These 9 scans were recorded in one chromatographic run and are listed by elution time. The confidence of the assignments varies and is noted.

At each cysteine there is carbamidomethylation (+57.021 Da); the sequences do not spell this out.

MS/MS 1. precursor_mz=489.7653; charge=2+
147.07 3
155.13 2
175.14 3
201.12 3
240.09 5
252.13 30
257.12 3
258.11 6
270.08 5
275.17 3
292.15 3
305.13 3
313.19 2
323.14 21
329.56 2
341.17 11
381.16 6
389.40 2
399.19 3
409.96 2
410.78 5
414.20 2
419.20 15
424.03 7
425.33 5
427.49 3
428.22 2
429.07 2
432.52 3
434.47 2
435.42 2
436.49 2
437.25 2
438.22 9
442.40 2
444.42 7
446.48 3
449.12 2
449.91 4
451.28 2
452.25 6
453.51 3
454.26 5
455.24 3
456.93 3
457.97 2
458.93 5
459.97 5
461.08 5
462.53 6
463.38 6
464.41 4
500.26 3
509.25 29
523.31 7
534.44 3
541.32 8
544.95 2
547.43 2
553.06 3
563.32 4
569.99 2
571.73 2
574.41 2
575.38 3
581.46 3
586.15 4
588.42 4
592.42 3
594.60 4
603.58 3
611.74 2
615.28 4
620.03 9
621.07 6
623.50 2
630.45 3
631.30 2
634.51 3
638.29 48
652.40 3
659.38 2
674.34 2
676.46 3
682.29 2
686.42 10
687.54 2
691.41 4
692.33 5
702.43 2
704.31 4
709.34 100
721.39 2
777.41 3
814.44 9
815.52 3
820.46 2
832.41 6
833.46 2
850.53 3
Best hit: (+27.99)-LKAEAYQK, 0.85; alternatively something else, 0.15
Modified residues: formylation on the N-terminus | Calculated mass: 977.5182 Da | Matched intensity: 58% | Observed mass: 977.516 Da
Explained peaks:
147.07,y1
252.13,b2-18
257.12,y2-18
258.11,y2-17
270.08,b2
275.17,y2
313.19,a3
323.14,b3-18
341.17,b3
419.20,y7(2+)
438.22,y3
452.25,b4-18
509.25,y4
523.31,b5-18
541.32,b5
638.29,y5
686.42,b6-18
687.54,b6-18 iso1
692.33,y6-17
704.31,b6
709.34,y6
814.44,b7-18
815.52,b7-18 iso1
832.41,b7
833.46,b7 iso1

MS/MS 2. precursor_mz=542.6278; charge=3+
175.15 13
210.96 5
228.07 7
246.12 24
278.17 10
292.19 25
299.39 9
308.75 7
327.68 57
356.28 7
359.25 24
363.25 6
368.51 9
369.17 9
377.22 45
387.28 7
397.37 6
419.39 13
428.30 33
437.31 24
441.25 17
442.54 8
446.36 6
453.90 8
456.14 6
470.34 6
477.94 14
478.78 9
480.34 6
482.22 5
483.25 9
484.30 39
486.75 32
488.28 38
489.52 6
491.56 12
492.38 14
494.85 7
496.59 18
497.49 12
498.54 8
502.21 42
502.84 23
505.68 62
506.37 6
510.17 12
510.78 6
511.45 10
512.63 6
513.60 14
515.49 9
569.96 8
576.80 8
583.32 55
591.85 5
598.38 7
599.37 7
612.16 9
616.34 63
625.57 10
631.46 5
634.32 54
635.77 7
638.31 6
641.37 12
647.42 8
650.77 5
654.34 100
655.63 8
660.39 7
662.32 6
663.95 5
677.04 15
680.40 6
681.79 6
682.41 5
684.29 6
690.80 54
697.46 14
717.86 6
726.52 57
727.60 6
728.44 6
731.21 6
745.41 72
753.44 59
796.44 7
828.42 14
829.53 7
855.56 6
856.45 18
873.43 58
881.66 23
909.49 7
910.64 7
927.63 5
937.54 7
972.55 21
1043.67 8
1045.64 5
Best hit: RAQQVAVQEQEIAR, 0.99
Modified residues: none | Calculated mass: 1624.8645 Da | Matched intensity: 62% | Observed mass: 1624.862 Da | Specificity: one end was not made by the enzyme
Explained peaks:
175.15,y1
246.12,y2
292.19,b5(2+)
327.68,b6(2+)
356.28,b3
359.25,y3
377.22,b7(2+)
437.31,y7(2+)
441.25,b8(2+)
470.34,y4-18
477.94,y8-18(2+)
484.30,b4
486.75,y8(2+)
488.28,y4
505.68,b9(2+)
569.96,b10(2+)
583.32,b5
598.38,y5-18
616.34,y5
634.32,b11(2+)
654.34,b6
690.80,b12(2+)
726.52,b13(2+)
745.41,y6
753.44,b7
856.45,y7-17
873.43,y7
972.55,y8
1043.67,y9

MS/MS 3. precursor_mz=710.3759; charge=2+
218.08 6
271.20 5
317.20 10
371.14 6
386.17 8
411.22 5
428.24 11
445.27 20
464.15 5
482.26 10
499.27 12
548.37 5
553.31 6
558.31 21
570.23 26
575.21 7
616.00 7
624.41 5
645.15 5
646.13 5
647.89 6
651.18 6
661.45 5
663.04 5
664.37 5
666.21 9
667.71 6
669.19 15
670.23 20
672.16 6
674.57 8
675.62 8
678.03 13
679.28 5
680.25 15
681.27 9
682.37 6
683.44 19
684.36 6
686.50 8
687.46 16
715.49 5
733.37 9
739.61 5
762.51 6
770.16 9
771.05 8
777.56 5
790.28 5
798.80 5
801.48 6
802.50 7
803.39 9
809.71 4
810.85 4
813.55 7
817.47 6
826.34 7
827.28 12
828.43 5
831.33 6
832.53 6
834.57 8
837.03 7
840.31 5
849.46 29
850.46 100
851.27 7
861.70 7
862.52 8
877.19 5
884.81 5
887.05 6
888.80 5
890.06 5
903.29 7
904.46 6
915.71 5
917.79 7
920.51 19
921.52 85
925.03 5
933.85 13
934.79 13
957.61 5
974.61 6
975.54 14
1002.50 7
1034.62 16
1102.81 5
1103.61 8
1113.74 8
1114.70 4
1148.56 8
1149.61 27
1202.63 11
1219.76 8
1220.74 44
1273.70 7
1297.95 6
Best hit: AQADLAYQ(+0.98)LQVAK, 0.99
Modified residues: deamidation on Q8 | Calculated mass: 1418.7405 Da | Matched intensity: 46% | Observed mass: 1418.737 Da
Explained peaks:
218.08,y2
271.20,b3
317.20,y3
386.17,b4
428.24,y4-17
445.27,y4
482.26,b5-17
499.27,b5
553.31,b6-17
558.31,y5
570.23,b6
687.46,y6
733.37,b7
850.46,y7
851.27,y7 iso1
862.52,b8
921.52,y8
975.54,b9
1034.62,y9
1103.61,b10
1149.61,y10
1202.63,b11
1220.74,y11
1273.70,b12

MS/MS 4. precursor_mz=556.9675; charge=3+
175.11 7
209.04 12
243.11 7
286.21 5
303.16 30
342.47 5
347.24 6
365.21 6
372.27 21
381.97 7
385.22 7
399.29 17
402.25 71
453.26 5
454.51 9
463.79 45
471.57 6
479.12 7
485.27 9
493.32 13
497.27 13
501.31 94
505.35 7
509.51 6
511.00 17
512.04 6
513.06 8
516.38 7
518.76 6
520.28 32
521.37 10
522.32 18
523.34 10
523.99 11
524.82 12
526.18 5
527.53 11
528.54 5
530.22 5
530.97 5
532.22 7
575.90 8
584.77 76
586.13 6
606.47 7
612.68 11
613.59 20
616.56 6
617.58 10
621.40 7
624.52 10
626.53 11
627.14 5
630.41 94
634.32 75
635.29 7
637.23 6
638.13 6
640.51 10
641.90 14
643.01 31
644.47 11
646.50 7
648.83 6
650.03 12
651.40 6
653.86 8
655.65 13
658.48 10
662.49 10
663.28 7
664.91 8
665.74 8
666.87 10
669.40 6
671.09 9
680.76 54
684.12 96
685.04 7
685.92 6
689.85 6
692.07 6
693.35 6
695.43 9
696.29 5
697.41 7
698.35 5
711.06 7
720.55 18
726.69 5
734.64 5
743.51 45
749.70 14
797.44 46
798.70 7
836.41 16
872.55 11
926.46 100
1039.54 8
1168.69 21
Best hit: (+27.99)-IRQEEIEIEVVQR, 0.50; alternatively something else, 0.50
Observed mass: 1667.881 Da
Explained peaks:
175.11,y1
303.16,y2
372.27,y6(2+)
385.22,y3-17
399.29,b6(2+)
402.25,y3
463.79,b7(2+)
493.32,y8(2+)
501.31,y4
520.28,b8(2+)
575.90,b9-18(2+)
584.77,b9(2+)
630.41,y5
634.32,b10(2+)
684.12,b11(2+)
743.51,y6
797.44,b6
872.55,y7
926.46,b7
1039.54,b8
1168.69,b9

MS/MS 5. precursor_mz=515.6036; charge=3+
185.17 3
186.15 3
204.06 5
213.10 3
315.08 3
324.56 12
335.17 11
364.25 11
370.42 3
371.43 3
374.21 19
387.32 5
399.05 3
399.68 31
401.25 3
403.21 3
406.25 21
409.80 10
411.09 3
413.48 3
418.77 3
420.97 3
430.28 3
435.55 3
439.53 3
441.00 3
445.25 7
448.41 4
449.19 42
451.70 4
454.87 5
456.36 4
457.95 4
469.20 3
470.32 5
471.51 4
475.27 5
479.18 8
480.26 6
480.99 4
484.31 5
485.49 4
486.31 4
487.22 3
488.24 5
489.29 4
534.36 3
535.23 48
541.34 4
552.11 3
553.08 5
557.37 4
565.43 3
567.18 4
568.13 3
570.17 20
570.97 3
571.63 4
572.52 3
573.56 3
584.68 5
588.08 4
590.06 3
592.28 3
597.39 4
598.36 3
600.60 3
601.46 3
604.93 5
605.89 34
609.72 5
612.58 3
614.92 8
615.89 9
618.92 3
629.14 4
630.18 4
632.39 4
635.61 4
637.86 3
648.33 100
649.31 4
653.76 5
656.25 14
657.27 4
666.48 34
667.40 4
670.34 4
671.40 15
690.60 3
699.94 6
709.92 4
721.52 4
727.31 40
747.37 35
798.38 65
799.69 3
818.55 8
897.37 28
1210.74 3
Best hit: (+27.99)-KIGEAEAAVIEAMGK, 0.60; alternatively K(+27.99)IGEAEAAVIEAMGK, 0.15; alternatively something else, 0.25
Observed mass: 1543.789 Da
Explained peaks (best match):
324.56,y6(2+)
335.17,y3
364.25,b7(2+)
374.21,y7(2+)
399.68,b8(2+)
406.25,y4
409.80,y8(2+)
445.25,y9(2+)
449.19,b9(2+)
535.23,y5
570.17,b11(2+)
605.89,b12(2+)
648.33,y6
649.31,y6 iso1
656.25,b6
657.27,b6 iso1
671.40,b13(2+)
727.31,b7
747.37,y7
798.38,b8
897.37,b9

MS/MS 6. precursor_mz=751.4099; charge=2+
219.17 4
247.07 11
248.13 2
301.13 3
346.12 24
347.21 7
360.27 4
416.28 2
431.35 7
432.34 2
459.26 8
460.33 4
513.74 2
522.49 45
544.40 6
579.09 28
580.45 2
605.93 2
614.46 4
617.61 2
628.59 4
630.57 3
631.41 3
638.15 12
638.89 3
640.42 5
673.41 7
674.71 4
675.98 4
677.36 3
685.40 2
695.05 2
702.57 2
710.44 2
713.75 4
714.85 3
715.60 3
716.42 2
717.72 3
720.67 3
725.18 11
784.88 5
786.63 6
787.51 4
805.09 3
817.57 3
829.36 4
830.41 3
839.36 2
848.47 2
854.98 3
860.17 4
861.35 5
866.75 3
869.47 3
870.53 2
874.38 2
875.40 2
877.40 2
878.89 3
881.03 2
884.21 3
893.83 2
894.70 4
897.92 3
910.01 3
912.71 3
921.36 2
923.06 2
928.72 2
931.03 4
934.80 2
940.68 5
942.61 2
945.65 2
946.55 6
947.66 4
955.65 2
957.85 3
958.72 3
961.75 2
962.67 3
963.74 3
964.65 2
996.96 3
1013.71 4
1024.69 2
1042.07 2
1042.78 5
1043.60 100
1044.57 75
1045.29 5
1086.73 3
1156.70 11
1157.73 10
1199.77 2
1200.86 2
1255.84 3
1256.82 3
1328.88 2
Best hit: VFVLPCIQ(+0.98)QIQR, 0.95
Modified residues: deamidation on Q8 | Calculated mass: 1500.8123 Da | Matched intensity: 57% | Observed mass: 1500.805 Da
Explained peaks:
219.17,a2
247.07,b2
346.12,b3
416.28,y3
431.35,a4
459.26,b4
522.49,y8(2+)
544.40,y4
579.09,y9(2+)
673.41,y5
946.55,y7
947.66,y7 iso1
1043.60,y8
1044.57,y8 iso1
1086.73,b9
1156.70,y9
1157.73,y9 iso1
1199.77,b10
1255.84,y10

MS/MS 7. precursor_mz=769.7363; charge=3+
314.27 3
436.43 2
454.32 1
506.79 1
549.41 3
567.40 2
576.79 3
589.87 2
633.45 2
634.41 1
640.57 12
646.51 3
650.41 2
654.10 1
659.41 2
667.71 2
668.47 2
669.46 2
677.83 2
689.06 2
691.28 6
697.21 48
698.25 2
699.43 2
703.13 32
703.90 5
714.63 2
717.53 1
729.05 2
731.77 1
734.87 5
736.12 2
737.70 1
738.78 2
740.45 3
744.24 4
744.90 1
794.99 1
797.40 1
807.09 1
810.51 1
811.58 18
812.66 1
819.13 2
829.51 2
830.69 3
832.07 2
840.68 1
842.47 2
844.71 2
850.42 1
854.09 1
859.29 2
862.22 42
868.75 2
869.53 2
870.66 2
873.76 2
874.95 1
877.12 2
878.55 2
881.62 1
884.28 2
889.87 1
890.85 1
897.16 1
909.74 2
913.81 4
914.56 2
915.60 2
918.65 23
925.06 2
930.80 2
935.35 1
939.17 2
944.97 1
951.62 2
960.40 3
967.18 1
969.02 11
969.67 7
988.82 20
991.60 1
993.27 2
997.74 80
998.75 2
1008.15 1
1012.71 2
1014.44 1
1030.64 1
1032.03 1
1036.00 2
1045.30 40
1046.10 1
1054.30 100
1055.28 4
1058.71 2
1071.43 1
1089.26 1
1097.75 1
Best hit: SILGTLTVEQIYQD(-18.01)RDQFAK, 0.45; alternatively SILGTLTVEQIYQDRD(-18.01)QFAK, 0.40; alternatively something else, 0.15
Observed mass: 2306.187 Da
Explained peaks (best match):
314.27,b3
567.40,b6-18
576.79,y9(2+)
633.45,y10(2+)
640.57,y16-18(3+)
697.21,y11(2+)
703.13,y18(3+)
811.58,y13(2+)
862.22,y14(2+)
914.56,b9
918.65,y15(2+)
969.02,y16(2+)
988.82,y17-18(2+) or y17-17(2+)
997.74,y17(2+)
1045.30,b18(2+) or y18-18(2+)
1054.30,y18(2+)

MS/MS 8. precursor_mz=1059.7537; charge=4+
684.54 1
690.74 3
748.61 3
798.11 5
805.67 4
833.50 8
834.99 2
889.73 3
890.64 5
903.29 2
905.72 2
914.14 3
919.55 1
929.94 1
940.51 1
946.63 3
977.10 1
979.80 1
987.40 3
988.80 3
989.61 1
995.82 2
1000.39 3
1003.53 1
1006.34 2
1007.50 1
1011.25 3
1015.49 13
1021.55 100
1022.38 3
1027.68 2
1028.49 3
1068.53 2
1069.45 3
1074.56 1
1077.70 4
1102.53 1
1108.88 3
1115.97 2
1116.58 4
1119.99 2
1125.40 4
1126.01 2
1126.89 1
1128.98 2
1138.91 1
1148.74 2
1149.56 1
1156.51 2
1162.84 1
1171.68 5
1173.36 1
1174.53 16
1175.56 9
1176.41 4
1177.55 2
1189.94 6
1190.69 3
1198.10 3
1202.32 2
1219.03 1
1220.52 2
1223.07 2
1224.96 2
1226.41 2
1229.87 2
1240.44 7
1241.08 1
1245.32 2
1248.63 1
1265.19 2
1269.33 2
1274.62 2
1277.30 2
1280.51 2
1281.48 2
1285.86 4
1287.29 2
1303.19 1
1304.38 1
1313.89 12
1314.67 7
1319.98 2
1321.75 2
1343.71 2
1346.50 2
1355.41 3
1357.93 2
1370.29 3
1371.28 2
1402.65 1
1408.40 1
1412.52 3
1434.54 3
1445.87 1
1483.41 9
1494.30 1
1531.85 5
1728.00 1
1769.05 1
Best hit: FILGEEDDSPAPPQ(+0.98)LFTELDELLAVDGQEM(+15.99)EWKETAR, 0.65; alternatively FILGEEDDSPAPPQLFTELDELLAVDGQEM(+15.99)EWKETAR at M+1, 0.20; alternatively something else, 0.15
Observed mass: 4234.986 Da
Explained peaks (best match):
833.50,y14(2+)
946.63,y16(2+)
1015.49,y26-18(3+)
1021.55,y26(3+)
1068.53,y18(2+)
1174.53,b11
1175.56,b11 iso1
1313.89,y22(2+)
1370.29,y23(2+)
1483.41,y25(2+)
1531.85,y26(2+)

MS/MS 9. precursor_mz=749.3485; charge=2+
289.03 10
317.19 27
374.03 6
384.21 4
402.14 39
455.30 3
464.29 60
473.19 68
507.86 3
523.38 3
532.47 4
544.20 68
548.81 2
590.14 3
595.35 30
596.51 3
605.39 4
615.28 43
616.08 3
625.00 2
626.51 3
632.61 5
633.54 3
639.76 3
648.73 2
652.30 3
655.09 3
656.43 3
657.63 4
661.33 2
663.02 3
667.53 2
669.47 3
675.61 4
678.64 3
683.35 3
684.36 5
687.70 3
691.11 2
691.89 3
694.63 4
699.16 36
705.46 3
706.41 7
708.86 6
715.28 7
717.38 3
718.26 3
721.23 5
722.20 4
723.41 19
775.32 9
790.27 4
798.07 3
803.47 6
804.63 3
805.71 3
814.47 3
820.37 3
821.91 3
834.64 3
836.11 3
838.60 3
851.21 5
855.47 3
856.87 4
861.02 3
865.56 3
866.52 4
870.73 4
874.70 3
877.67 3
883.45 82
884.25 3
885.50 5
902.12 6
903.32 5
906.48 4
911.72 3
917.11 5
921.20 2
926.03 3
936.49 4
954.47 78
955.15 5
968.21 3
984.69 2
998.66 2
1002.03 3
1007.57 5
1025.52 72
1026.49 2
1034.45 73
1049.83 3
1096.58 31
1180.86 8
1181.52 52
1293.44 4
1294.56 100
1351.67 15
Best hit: (+27.99)-EMLAAACQMFLGK, 0.90
Modified residues: formylation on the N-terminus | Calculated mass: 1496.6826 Da | Matched intensity: 75% | Observed mass: 1496.682 Da
Explained peaks:
289.03,b2
317.19,y3
384.21,b3-18
402.14,b3
455.30,b4-18
464.29,y4
473.19,b4
544.20,b5
595.35,y5
596.51,y5 iso1
615.28,b6
706.41,y6-17
723.41,y6
775.32,b7
883.45,y7
954.47,y8
1025.52,y9
1026.49,y9 iso1
1034.45,b9
1096.58,y10
1181.52,b10
1294.56,b11
1351.67,b12

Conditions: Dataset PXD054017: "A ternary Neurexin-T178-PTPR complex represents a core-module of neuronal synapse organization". Species in the dataset: Mus musculus and Rattus norvegicus. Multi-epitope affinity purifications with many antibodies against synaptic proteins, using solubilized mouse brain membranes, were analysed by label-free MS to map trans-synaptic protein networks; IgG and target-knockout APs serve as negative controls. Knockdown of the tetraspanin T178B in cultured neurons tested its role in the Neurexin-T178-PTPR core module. The digest was prepared with trypsin. MS2 fragmentation method: CID. Fragments were measured at unit resolution, so match them within 0.5 m/z.